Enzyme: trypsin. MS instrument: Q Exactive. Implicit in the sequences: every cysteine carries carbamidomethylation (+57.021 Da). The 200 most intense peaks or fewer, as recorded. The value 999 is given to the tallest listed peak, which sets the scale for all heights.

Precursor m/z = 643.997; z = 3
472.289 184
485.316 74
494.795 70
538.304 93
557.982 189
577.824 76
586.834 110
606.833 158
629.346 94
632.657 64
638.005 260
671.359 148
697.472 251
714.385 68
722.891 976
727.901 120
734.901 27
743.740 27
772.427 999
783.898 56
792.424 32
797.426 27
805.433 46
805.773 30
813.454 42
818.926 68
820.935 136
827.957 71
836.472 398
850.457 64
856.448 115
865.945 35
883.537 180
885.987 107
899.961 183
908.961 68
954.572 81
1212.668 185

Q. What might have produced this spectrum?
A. MSAGELESGNAGEPAKLIR [99%]

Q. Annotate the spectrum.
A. 606.833 = y12++ | 671.359 = y13++ | 697.472 = y6 | 727.901 = y14++ | 792.424 = y15++ | 820.935 = y16++ | 856.448 = y17++ | 883.537 = y8 | 899.961 = y18++ | 954.572 = y9 | 1212.668 = y12

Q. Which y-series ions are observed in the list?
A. y6, y8, y9, y12, y13, y14, y15, y16, y17 and y18.

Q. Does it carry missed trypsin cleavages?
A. 1 found, after K16.